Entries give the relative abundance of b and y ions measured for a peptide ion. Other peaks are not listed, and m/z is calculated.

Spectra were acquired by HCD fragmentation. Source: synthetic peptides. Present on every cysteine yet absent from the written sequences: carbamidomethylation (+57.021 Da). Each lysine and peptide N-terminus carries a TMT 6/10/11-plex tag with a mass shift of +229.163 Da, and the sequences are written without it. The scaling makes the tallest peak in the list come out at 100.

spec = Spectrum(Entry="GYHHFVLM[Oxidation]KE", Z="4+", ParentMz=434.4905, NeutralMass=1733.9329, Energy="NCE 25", mz=[148.060,253.163,294.161,324.175,326.681,361.869,362.690,383.223,410.881,436.224,450.255,485.758,505.318,529.967,542.300,587.314,615.818,652.354,724.373,864.506], rel_int=[22,1,2,3,4,7,23,2,10,45,3,98,50,61,100,15,12,6,2,1], ion=["y1","y2 2+","b3 2+","b6 3+","y3 2+","b7 3+","b4 2+","y4 2+","b8 3+","b5 2+","b2","b6 2+","y2","b9 3+","b7 2+","b3","b8 2+","y3","b4","y5"])

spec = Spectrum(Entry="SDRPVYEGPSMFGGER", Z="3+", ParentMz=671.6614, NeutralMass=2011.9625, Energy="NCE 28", mz=[175.119,294.669,392.729,418.204,432.229,440.703,469.213,474.261,538.782,565.273,567.293,588.330,659.335,696.313,713.327,724.856,783.345,791.378,798.390,826.901,855.411,880.398,919.933,937.420,1066.462,1229.526,1425.647], rel_int=[52,38,5,14,27,17,6,13,100,20,26,9,26,12,6,45,10,33,31,21,14,23,62,47,14,11,7], ion=["y1","b3 2+","b5 2+","y4","b2","y8 2+","y9 2+","b6 2+","b7 2+","y5","b8 2+","b3","b10 2+","y6","y13 2+","b11 2+","y7","y14 2+","b12 2+","b13 2+","b14 2+","y8","b15 2+","y9","y10","y11","y13"])

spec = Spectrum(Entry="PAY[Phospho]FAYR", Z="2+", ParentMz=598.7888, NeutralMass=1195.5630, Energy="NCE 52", mz=[175.119,327.223,338.182,398.260,409.219,556.288,641.290,788.358,870.355], rel_int=[100,3,20,100,10,6,52,9,3], ion=["y1","b1","y2","b2","y3","y4","b3","b4","y6"])

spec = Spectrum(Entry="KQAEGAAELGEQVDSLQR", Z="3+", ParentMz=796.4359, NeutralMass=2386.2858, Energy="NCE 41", mz=[175.119,294.218,303.178,358.247,393.766,416.262,458.287,486.798,503.294,522.316,557.835,587.428,618.321,622.356,678.898,707.409,715.487,717.389,771.930,786.524,835.959,845.448,915.566,972.588,974.490,1031.512,1043.625,1114.662,1144.596,1243.705], rel_int=[52,9,9,17,20,8,42,71,100,88,67,11,26,99,17,20,6,15,16,7,13,18,11,9,8,28,10,6,13,6], ion=["y1","b1 2+","y2","b2 2+","b3 2+","y3","b4 2+","b5 2+","y4","b6 2+","b7 2+","b1","y5","b8 2+","b9 2+","b10 2+","b2","y6","b11 2+","b3","b12 2+","y7","b4","b5","y8","y9","b6","b7","y10","b8"])

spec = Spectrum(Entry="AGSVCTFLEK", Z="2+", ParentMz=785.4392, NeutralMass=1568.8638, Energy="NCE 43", mz=[301.207,358.229,376.276,445.261,505.318,544.329,618.402,704.360,765.471,805.408,866.518,952.476,1026.549,1065.560,1125.618,1194.603,1269.671], rel_int=[51,40,88,100,41,41,34,44,19,42,12,35,14,12,4,8,5], ion=["b1","b2","y1","b3","y2","b4","y3","b5","y4","b6","y5","b7","y6","b8","y7","b9","y9"])